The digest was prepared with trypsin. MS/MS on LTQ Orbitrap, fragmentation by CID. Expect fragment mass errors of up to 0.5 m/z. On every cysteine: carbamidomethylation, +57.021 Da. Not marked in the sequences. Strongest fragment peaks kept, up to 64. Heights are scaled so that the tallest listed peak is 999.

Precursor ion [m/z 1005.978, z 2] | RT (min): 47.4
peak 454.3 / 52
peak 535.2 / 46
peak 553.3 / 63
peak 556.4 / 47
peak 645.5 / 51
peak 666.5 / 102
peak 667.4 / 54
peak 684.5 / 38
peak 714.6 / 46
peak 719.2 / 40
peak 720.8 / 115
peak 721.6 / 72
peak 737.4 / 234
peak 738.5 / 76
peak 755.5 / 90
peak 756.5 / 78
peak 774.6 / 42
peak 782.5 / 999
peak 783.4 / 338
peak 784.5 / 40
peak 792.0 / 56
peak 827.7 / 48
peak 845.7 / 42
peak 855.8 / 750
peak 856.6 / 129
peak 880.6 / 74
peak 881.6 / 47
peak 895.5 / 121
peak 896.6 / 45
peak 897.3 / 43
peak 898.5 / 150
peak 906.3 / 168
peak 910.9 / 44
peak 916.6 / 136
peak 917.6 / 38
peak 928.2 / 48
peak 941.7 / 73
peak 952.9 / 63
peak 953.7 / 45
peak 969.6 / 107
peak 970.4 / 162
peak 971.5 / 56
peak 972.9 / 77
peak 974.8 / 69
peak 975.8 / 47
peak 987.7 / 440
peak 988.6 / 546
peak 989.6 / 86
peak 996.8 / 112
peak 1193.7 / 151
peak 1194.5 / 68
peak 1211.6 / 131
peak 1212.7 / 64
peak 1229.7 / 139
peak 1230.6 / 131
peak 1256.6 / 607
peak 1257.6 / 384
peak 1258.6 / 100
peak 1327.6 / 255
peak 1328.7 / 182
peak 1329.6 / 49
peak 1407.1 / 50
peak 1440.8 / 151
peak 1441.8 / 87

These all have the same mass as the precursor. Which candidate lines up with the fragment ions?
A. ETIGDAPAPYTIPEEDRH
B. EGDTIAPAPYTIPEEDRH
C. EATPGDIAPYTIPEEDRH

Best fit: C
Counting the matched b and y ions gives 11 for A, 12 for B and 15 for C.

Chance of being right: 0.99
Explained peaks: 553.3: b6-H2O | 556.4: y4 | 666.5: b7-H2O | 684.5: b7 | 720.8: y12 2+ | 737.4: b8-H2O | 738.5: b8-H2O isotope | 755.5: b8 | 782.5: y6 | 783.4: y6 isotope | 855.8: y15 2+ | 895.5: y7 | 896.6: y7 isotope | 906.3: y16 2+ | 941.7: y17 2+ | 1211.6: b12-H2O | 1229.7: b12 | 1230.6: b12 isotope | 1256.6: y10 | 1257.6: y10 isotope | 1327.6: y11 | 1328.7: y11 isotope | 1440.8: y12 | 1441.8: y12 isotope